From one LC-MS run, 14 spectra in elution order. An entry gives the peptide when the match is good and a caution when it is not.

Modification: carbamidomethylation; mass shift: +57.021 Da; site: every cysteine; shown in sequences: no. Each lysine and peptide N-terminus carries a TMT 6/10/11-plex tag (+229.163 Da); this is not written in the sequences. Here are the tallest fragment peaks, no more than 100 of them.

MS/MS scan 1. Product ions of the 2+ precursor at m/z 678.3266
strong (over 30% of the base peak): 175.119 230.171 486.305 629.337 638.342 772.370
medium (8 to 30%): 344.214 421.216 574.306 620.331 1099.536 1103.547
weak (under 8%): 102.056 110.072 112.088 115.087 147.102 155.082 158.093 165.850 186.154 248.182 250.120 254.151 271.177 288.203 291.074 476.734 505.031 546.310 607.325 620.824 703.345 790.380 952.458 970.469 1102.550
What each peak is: 175.119 is y1; 288.203 is y2; 486.305 is y4; 344.214 is b1; 574.306 is b3; 703.345 is b4; 158.093 is y1-NH3; 271.177 is y2-NH3; 772.370 is b5-H3PO4; 970.469 is b7-H3PO4; 546.310 is a3; 629.337 is p-H3PO4^2+; 102.056 is imm E; 112.088 is imm R-NH3; 230.171 is intact tag
Top candidate: NTEES(+79.97)PTLR (confidence 98%)
Chemical formula: C50[13C]4H92N14[15N]O23P
Organism: Mus musculus

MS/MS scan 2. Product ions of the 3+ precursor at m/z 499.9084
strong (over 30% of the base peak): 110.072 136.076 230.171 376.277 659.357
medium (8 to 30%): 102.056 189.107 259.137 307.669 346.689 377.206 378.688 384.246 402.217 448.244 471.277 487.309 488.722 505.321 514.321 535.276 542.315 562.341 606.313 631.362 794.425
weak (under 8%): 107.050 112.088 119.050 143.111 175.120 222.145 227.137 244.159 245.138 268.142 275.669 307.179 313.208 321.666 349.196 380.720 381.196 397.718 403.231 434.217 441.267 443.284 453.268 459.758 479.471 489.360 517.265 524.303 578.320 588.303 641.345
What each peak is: 376.277 is y1; 505.321 is y2; 562.341 is y3; 377.206 is b1; 448.244 is b2; 535.276 is b3; 606.313 is b4; 487.309 is y2-H2O; 244.159 is y2-H2O^2+; 631.362 is y4-H3PO4; 794.425 is y5-H3PO4; 397.718 is y5-H3PO4^2+; 384.246 is b2-CH4SO; 471.277 is b3-CH4SO; 517.265 is b3-H2O; 542.315 is b4-CH4SO; 588.303 is b4-H2O; 578.320 is a4; 102.056 is imm E; 136.076 is imm Y; 230.171 is intact tag
Top candidate: M(+15.99)ASAYS(+79.97)GEK (confidence 99%)
Chemical formula: C55[13C]8H103N12[15N]2O23PS
Organism: Mus musculus

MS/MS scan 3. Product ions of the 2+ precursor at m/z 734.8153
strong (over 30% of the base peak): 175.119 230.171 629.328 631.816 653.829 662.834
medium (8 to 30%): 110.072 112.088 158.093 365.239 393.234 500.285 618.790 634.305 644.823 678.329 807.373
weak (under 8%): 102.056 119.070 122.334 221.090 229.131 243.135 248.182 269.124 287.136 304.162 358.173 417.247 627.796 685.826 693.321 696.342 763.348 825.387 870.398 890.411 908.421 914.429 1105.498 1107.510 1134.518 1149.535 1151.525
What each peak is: 175.119 is y1; 304.162 is y2; 417.247 is y3; 693.321 is y5; 393.234 is b1; 158.093 is y1-NH3; 287.136 is y2-NH3; 500.285 is y4-CH4SO; 629.328 is y5-CH4SO; 678.329 is b4-H3PO4; 807.373 is b5-H3PO4; 365.239 is a1; 685.826 is p-H3PO4^2+; 102.056 is imm E; 112.088 is imm R-NH3; 230.171 is intact tag
Top candidate: YTS(+79.97)DEM(+15.99)LER (confidence 75%) / YT(+79.97)SDEM(+15.99)LER (confidence 25%)
The fragments leave the site open.
Organism: Mus musculus

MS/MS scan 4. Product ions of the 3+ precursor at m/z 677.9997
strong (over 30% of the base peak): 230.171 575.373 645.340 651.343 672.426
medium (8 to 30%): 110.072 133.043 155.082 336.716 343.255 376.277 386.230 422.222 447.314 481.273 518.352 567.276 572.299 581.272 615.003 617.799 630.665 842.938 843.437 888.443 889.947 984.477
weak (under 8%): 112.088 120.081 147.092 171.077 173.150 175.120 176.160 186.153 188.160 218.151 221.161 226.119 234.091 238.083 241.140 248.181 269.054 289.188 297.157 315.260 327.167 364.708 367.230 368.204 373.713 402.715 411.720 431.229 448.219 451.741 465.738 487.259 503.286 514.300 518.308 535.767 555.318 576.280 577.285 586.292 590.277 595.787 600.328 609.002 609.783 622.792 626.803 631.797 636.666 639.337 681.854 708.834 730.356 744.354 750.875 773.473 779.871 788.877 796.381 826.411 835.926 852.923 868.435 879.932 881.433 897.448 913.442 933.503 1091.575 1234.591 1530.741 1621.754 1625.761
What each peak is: 376.277 is y1; 447.314 is y2; 518.352 is y3; 575.373 is y4; 672.426 is y5; 336.716 is y5^2+; 773.473 is y6; 933.503 is y7; 1091.575 is y9; 681.854 is y11^2+; 343.255 is b1; 503.286 is b2; 796.381 is y13-H3PO4^2+; 364.708 is b4-H3PO4^2+; 843.437 is b5-H3PO4; 422.222 is b5-H3PO4^2+; 465.738 is b6-H3PO4^2+; 581.272 is b8-H3PO4^2+; 631.797 is b9-H3PO4^2+; 708.834 is b11-H3PO4^2+; 744.354 is b12-H3PO4^2+; 779.871 is b13-H3PO4^2+; 315.260 is a1; 645.340 is p-H3PO4^3+; 155.082 is internal PG; 226.119 is internal PGA; 297.157 is internal PGAA; 327.167 is internal TPGA; 112.088 is imm R-NH3; 133.043 is imm C(cam); 230.171 is intact tag
Top candidate: LCS(+79.97)RDSACTPGAAK (confidence 99%)
Chemical formula: C74[13C]8H141N22[15N]2O29PS2
Organism: Mus musculus

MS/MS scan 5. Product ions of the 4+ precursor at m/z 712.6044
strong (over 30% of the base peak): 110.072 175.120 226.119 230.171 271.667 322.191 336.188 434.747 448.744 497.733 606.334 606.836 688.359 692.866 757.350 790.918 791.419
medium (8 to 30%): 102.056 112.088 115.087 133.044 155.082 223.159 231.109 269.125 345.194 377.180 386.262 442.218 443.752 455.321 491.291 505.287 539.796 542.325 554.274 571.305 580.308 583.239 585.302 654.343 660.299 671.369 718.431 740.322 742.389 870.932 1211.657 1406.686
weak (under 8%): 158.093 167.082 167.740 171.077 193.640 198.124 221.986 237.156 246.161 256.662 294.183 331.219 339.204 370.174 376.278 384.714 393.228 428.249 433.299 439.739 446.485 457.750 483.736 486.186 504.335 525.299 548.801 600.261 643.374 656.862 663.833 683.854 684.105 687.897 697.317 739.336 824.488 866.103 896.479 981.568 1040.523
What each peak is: 175.120 is y1; 377.180 is y3; 660.299 is y6; 757.350 is y7; 1211.657 is y9; 606.334 is y9^2+; 656.862 is y10^2+; 742.389 is y12^2+; 790.918 is y13^2+; 870.932 is y14^2+; 193.640 is b1^2+; 237.156 is b2^2+; 497.733 is b6^2+; 554.274 is b7^2+; 158.093 is y1-NH3; 739.336 is y7-H2O; 740.322 is y7-NH3; 370.174 is y7-H2O^2+; 548.801 is y8-H2O^2+; 542.325 is b3-H3PO4; 271.667 is b3-H3PO4^2+; 671.369 is b4-H3PO4; 336.188 is b4-H3PO4^2+; 384.714 is b5-H3PO4^2+; 896.479 is b6-H3PO4; 448.744 is b6-H3PO4^2+; 505.287 is b7-H3PO4^2+; 585.302 is b8-H3PO4^2+; 155.082 is internal PG; 198.124 is internal PQ-CO; 226.119 is internal PQ; 269.125 is internal PGN; 339.204 is internal PQL; 455.321 is internal PK; 486.186 is internal PGESD; 583.239 is internal PPGESD; 824.488 is internal PGNTPK; 102.056 is imm E; 112.088 is imm R-NH3; 133.044 is imm C(cam); 230.171 is intact tag; 606.836 is y9^2+ 13C; 791.419 is y13^2+ 13C
Top candidate: RSS(+79.97)EPQLCPGNTPKPPGESDR (confidence 90%) / RS(+79.97)SEPQLCPGNTPKPPGESDR (confidence 10%)
The fragments leave the site open.
Chemical formula: C110[13C]8H194N33[15N]2O42PS
Organism: Mus musculus

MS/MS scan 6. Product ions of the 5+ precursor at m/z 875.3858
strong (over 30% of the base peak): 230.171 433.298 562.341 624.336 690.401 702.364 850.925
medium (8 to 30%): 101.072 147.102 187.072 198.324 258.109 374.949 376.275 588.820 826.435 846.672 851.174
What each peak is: 376.275 is y1; 433.298 is y2; 562.341 is y3; 690.401 is y4; 588.820 is b8^2+; 624.336 is b9^2+; 702.364 is b11-H3PO4^2+; 187.072 is internal EG; 258.109 is internal EQ; 101.072 is imm Q; 230.171 is intact tag
Top candidate: KEGGGDSSASS(+79.97)PTEEEQEQGEM(+15.99)SACSDEGTAQEGK (confidence 40%) / KEGGGDSSAS(+79.97)SPTEEEQEQGEM(+15.99)SACSDEGTAQEGK (confidence 5%)
The fragments leave the site open.

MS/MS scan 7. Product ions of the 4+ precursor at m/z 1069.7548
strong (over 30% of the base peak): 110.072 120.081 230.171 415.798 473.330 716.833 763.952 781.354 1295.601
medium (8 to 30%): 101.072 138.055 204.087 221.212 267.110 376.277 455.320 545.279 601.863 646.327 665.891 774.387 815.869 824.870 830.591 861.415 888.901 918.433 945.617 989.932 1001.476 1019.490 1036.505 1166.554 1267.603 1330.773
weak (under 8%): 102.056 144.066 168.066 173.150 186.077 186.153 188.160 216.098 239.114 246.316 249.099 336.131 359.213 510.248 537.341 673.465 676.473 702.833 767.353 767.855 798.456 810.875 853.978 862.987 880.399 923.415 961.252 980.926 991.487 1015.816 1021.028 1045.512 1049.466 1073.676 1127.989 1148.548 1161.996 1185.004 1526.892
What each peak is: 376.277 is y1; 473.330 is y2; 830.591 is y3; 415.798 is y3^2+; 945.617 is y4; 1073.676 is y5; 537.341 is y5^2+; 601.863 is y6^2+; 1330.773 is y7; 665.891 is y7^2+; 1526.892 is y9; 763.952 is y9^2+; 359.213 is b1; 545.279 is b3; 646.327 is b4; 774.387 is b5; 861.415 is b6; 918.433 is b7; 1019.490 is b8; 1166.554 is b9; 1295.601 is b10; 716.833 is b11^2+; 781.354 is b12^2+; 824.870 is b13^2+; 888.901 is b14^2+; 989.932 is b16^2+; 455.320 is y2-H2O; 1001.476 is b8-H2O; 1148.548 is b9-H2O; 815.869 is b13-H2O^2+; 923.415 is b15-H2O^2+; 980.926 is b16-H2O^2+; 991.487 is a8; 1267.603 is a10; 216.098 is internal QS; 239.114 is internal EH-CO; 249.099 is internal EH-H2O; 267.110 is internal EH; 101.072 is imm Q; 102.056 is imm E; 110.072 is imm H; 120.081 is imm F; 230.171 is intact tag
Top candidate: EGETQSGTFEHESQSDFQNSQS(+79.97)PVQEQDKPK (confidence 75%) / EGETQSGTFEHESQS(+79.97)DFQNSQSPVQEQDKPK (confidence 10%) / EGETQSGTFEHESQSDFQNS(+79.97)QSPVQEQDKPK (confidence 10%)
The fragments leave the site open.
Organism: Mus musculus

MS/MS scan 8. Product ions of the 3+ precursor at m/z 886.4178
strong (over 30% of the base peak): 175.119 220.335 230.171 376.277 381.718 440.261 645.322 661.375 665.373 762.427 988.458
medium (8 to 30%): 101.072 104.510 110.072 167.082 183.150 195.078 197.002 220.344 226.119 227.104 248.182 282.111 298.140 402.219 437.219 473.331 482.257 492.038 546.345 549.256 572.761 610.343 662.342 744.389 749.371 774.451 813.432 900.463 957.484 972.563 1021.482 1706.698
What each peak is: 175.119 is y1; 440.261 is y4; 665.373 is y6; 762.427 is y7; 381.718 is y7^2+; 972.563 is y9; 482.257 is b2; 645.322 is b3; 744.389 is b4; 437.219 is b5^2+; 988.458 is b6; 572.761 is b8-H3PO4^2+; 226.119 is internal PQ; 101.072 is imm Q; 110.072 is imm H; 230.171 is intact tag
Top candidate: HDYVEDSS(+79.97)EGGLSPLPPQPPAR (confidence 45%) / HDYVEDSSEGGLS(+79.97)PLPPQPPAR (confidence 30%) / HDYVEDS(+79.97)SEGGLSPLPPQPPAR (confidence 25%)
The fragments leave the site open.
Organism: Mus musculus

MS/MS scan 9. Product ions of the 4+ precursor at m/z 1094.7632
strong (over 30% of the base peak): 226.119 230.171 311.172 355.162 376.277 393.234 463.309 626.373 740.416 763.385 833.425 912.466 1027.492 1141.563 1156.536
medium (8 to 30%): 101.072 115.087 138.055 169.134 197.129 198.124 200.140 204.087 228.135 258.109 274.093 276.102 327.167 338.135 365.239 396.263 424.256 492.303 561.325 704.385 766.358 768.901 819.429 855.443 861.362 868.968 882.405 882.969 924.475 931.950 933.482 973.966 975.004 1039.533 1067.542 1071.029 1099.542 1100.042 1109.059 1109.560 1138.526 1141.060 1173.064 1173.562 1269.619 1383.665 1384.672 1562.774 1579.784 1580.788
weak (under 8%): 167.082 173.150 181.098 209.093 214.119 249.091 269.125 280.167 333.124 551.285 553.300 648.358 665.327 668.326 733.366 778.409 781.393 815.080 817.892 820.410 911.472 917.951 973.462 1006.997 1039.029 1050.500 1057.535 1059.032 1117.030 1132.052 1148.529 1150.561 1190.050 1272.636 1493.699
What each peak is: 376.277 is y1; 463.309 is y2; 626.373 is y3; 740.416 is y4; 855.443 is y5; 912.466 is y6; 1027.492 is y7; 1156.536 is y8; 1269.619 is y9; 1383.665 is y10; 1579.784 is y12; 393.234 is b1; 492.303 is b2; 861.362 is b5; 817.892 is b10^2+; 931.950 is b12^2+; 1148.529 is b16^2+; 1138.526 is y8-H2O; 781.393 is y12-H2O^2+; 561.325 is b3-H3PO4; 648.358 is b4-H3PO4; 763.385 is b5-H3PO4; 820.410 is b6-H3PO4; 1050.500 is b8-H3PO4; 704.385 is b9-H3PO4^2+; 768.901 is b10-H3PO4^2+; 833.425 is b11-H3PO4^2+; 933.482 is b13-H3PO4^2+; 973.462 is b13-H2O^2+; 973.966 is b13-NH3^2+; 1006.997 is b14-H3PO4^2+; 1071.029 is b15-H3PO4^2+; 1099.542 is b16-H3PO4^2+; 1173.064 is b17-H3PO4^2+; 365.239 is a1; 169.134 is internal PV-CO; 197.129 is internal PV; 198.124 is internal PQ-CO; 200.140 is internal NI-CO; 214.119 is internal VN; 226.119 is internal PQ; 228.135 is internal NI; 249.091 is internal TM(+15.99); 258.109 is internal QE; 276.102 is internal M(+15.99)Q; 311.172 is internal PVN; 333.124 is internal M(+15.99)QG; 355.162 is internal PQE; 424.256 is internal PVNI; 551.285 is internal PQEPV; 553.300 is internal PVNIE; 665.327 is internal PQEPVN; 668.326 is internal PVNIED; 101.072 is imm Q; 230.171 is intact tag; 1100.042 is b16-H3PO4^2+ 13C; 1173.562 is b17-H3PO4^2+ 13C; 1384.672 is y10 13C; 1580.788 is y12 13C
Top candidate: YVS(+79.97)SDGTEKEEVTM(+15.99)QGM(+15.99)PQEPVNIEDGDNYSK (confidence 85%) / YVSS(+79.97)DGTEKEEVTM(+15.99)QGM(+15.99)PQEPVNIEDGDNYSK (confidence 15%)
The fragments leave the site open.
Chemical formula: C173[13C]12H291N41[15N]3O71PS2
Organism: Mus musculus

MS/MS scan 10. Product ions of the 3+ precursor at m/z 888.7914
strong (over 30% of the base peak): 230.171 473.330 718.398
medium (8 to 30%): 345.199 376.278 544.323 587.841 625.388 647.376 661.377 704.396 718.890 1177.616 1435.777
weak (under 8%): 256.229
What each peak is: 376.278 is y1; 473.330 is y2; 544.323 is b5^2+; 587.841 is b6^2+; 661.377 is b7^2+; 1435.777 is b8; 718.398 is b8^2+; 345.199 is y4-H3PO4^2+; 230.171 is intact tag
Top candidate: LKEEESFNIQNSM(+15.99)S(+79.97)PK (confidence 80%) / LKEEESFNIQNS(+79.97)M(+15.99)SPK (confidence 10%)
The fragments leave the site open.
Organism: Mus musculus

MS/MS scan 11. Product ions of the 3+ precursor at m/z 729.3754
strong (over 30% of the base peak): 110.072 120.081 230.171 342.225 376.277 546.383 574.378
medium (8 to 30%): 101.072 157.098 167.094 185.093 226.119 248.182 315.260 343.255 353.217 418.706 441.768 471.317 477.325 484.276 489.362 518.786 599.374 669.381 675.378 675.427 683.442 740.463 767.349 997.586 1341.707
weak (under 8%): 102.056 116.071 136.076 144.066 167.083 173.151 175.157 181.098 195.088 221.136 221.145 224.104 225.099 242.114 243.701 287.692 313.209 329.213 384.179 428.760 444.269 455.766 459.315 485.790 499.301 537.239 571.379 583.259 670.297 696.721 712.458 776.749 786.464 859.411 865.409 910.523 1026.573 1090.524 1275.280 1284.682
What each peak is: 376.277 is y1; 489.362 is y2; 546.383 is y3; 683.442 is y4; 342.225 is y4^2+; 740.463 is y5; 444.269 is y6^2+; 343.255 is b1; 471.317 is b2; 599.374 is b3; 712.458 is b4; 910.523 is b6-H3PO4; 315.260 is a1; 571.379 is a3; 696.721 is p-H3PO4^3+; 167.094 is internal GH-CO; 195.088 is internal GH; 101.072 is imm Q; 102.056 is imm E; 110.072 is imm H; 120.081 is imm F; 230.171 is intact tag
Top candidate: IQQLS(+79.97)EGSM(+15.99)FGHGLK (confidence 98%)
Chemical formula: C87[13C]8H155N22[15N]2O30PS
Organism: Mus musculus

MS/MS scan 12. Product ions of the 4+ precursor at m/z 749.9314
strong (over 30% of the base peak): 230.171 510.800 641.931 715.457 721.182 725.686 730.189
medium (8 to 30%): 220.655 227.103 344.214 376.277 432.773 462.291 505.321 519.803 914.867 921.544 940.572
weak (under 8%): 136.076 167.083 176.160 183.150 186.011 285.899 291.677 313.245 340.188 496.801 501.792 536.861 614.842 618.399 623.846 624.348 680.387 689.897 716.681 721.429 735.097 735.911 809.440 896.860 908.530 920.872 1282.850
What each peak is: 376.277 is y1; 505.321 is y2; 618.399 is y3; 715.457 is y4; 536.861 is y5^2+; 1282.850 is y7; 641.931 is y7^2+; 344.214 is b1; 432.773 is b3^2+; 510.800 is b5-H3PO4^2+; 623.846 is b7-H3PO4^2+; 680.387 is b8-H3PO4^2+; 340.188 is internal PEI; 136.076 is imm Y; 230.171 is intact tag; 624.348 is b7-H3PO4^2+ 13C
Top candidate: NYKSS(+79.97)PEIQEPIKPLEK (confidence 90%) / NYKS(+79.97)SPEIQEPIKPLEK (confidence 10%)
The fragments leave the site open.
Chemical formula: C122[13C]16H227N26[15N]4O40P
Organism: Mus musculus

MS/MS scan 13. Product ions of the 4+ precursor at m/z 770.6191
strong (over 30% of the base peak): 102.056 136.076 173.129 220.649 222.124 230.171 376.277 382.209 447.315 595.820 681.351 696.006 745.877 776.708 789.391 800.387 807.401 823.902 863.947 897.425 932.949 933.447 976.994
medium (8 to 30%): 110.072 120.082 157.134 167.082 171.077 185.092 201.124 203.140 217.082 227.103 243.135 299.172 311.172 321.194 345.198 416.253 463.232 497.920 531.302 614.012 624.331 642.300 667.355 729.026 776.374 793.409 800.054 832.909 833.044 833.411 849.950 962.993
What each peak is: 203.140 is y2; 345.198 is b1; 416.253 is b3^2+; 531.302 is b5^2+; 595.820 is b6^2+; 624.331 is b7^2+; 681.351 is b8^2+; 745.877 is b9^2+; 789.391 is b10^2+; 832.909 is b11^2+; 897.425 is b12^2+; 932.949 is b13^2+; 823.902 is b11-H2O^2+; 299.172 is internal NAI; 311.172 is internal PVN; 382.209 is internal PVNA; 102.056 is imm E; 136.076 is imm Y; 230.171 is intact tag; 833.411 is b11^2+ 13C; 933.447 is b13^2+ 13C
Top candidate: DKEETEGNESSEATSPVNAIY(+79.97)SLA (confidence 60%) / DKEETEGNESSEATS(+79.97)PVNAIYSLA (confidence 30%) / DKEETEGNESSEAT(+79.97)SPVNAIYSLA (confidence 5%) / DKEETEGNESSEATSPVNAIYS(+79.97)LA (confidence 5%)
The fragments leave the site open.
Organism: Mus musculus

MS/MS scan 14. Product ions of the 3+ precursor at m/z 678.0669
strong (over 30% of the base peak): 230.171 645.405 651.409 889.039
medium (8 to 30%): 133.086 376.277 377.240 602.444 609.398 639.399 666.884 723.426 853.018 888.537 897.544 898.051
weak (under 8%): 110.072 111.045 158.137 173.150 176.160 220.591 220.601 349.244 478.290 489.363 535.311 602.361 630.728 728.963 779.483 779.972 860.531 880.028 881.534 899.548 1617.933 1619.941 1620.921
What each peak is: 376.277 is y1; 489.363 is y2; 602.444 is y3; 860.531 is y5; 609.398 is y6^2+; 377.240 is b1; 478.290 is b2; 535.311 is b3; 728.963 is y9-H3PO4^2+; 779.483 is y10-H3PO4^2+; 602.361 is b7-H3PO4^2+; 666.884 is b8-H3PO4^2+; 723.426 is b9-H3PO4^2+; 779.972 is b10-H3PO4^2+; 349.244 is a1; 645.405 is p-H3PO4^3+; 230.171 is intact tag
Top candidate: FTGLS(+79.97)KEELLK (confidence 99%)
Chemical formula: C82[13C]12H158N16[15N]3O27P
Organism: Mus musculus

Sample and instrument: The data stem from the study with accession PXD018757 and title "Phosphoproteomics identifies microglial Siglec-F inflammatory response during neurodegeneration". The sample derives from Mus musculus. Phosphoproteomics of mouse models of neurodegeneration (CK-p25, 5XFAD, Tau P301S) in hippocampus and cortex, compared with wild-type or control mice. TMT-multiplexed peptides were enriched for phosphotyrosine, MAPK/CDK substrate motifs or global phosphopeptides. Conditions of this sample: method: TMT labelled, phosphopeptide enrichment, LC-MS/MS. The sample was digested using trypsin. Dissociation method: HCD.